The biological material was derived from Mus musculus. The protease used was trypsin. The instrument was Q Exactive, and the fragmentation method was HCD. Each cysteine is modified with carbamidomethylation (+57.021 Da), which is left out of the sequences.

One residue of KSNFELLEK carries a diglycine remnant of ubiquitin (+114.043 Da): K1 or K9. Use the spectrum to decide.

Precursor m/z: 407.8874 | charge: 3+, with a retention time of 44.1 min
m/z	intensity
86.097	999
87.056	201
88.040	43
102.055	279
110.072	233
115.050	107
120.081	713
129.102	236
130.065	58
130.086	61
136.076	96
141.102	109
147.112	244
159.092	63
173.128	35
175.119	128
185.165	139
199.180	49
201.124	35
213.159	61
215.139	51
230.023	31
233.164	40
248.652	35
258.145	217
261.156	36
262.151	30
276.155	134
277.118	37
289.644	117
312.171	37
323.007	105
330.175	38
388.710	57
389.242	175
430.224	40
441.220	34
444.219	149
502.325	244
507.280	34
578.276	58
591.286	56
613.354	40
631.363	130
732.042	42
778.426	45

The answer is K1, corresponding to K(+114.04)SNFELLEK. The evidence from y1 at 147.112, y3 at 389.242 and y4 at 502.325 fits K1 and not K9.

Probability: 0.99
Peaks accounted for:
86.097 L/I immonium
87.056 N immonium
102.055 E immonium
120.081 F immonium
129.102 y1-H2O
130.086 y1-NH3
147.112 y1
258.145 y2-H2O
276.155 y2
277.118 internal FE
312.171 b2-H2O
330.175 b2
389.242 y3
444.219 b3
502.325 y4
591.286 b4
613.354 y5-H2O
631.363 y5
778.426 y6